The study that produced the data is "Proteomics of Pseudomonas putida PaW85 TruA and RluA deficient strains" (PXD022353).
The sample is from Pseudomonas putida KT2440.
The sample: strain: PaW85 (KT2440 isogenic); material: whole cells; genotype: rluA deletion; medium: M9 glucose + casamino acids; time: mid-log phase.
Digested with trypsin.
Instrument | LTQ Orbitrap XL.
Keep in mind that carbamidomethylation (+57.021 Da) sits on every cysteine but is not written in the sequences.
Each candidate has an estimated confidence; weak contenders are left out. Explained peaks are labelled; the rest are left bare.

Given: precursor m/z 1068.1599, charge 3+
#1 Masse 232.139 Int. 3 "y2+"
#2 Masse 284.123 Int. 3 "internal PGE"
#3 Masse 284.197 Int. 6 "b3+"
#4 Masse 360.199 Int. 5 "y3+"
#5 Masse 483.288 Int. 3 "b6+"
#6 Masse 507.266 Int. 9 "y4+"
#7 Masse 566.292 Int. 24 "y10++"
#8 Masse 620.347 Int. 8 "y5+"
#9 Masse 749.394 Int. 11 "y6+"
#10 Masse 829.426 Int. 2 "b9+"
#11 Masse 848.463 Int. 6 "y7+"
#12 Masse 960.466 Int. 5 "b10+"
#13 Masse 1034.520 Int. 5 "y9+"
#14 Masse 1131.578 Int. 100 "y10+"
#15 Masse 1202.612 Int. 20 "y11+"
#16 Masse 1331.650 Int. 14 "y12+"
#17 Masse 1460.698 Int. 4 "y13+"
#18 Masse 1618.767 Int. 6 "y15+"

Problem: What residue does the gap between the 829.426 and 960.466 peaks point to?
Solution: Subtraction gives 131.040, which matches the residue mass of methionine (M) (131.040).

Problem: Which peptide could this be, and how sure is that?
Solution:
1. AIVAGASCVMMGSMFAGTEEAPGEVELFQGR (very strong)

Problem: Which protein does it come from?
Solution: Inosine-5'-monophosphate dehydrogenase (guaB, Q88P22), residues 349 to 379.